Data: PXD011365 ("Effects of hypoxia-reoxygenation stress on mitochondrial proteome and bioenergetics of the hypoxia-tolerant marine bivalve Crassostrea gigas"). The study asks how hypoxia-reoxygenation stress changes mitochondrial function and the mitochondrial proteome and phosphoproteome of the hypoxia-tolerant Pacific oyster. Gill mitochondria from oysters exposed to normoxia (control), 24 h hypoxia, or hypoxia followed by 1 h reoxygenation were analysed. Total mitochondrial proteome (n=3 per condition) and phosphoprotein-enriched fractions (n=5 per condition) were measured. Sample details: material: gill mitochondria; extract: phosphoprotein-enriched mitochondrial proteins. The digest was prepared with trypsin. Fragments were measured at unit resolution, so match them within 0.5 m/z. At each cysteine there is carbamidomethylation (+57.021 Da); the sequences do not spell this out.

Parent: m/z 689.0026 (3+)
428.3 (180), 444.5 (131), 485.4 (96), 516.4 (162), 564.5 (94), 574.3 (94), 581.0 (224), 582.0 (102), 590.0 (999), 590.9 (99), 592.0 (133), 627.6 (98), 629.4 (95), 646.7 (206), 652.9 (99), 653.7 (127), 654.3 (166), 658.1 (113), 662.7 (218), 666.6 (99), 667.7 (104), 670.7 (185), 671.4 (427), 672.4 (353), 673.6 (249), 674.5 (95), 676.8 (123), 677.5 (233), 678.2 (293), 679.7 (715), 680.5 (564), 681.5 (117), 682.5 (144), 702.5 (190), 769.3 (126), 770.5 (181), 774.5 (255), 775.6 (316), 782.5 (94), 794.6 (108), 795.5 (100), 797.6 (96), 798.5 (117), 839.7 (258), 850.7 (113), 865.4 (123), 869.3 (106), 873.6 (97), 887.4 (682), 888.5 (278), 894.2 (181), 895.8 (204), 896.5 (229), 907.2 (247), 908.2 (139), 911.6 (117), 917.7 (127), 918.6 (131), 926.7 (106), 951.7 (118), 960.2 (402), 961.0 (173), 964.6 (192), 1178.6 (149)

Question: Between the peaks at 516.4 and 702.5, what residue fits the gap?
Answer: A difference of 186.1 is observed; it matches tryptophan (W), residue mass 186.1.

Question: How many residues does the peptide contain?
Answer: Residue count: 17.

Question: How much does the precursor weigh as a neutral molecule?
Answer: In daltons, 2063.986, from (m/z − 1.00728) × 3.

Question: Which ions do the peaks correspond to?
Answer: 444.5 -> b8++, 516.4 -> y4+, 590.0 -> y9++, 646.7 -> y10++, 682.5 -> b12++, 702.5 -> y5+, 774.5 -> b7+, 775.6 -> b13++, 839.7 -> b14++, 865.4 -> y6+, 887.4 -> b8+, 888.5 -> b8+ M+1, 911.6 -> y15++, 960.2 -> b16++, 1178.6 -> y9+

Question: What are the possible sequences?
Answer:
1) RSETNADLPSEYWQIQK - very high

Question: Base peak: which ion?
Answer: What appears at m/z 590.0 is y9++, namely the last 9 residues (PSEYWQIQK), charge 2+.

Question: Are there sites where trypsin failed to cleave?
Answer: Missed after R1; count 1.

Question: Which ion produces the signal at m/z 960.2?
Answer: The signal at m/z 960.2 corresponds to b16++, namely the first 16 residues (RSETNADLPSEYWQIQ), charge 2+.

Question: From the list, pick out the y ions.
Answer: y4, y5, y6, y9, y10 and y15.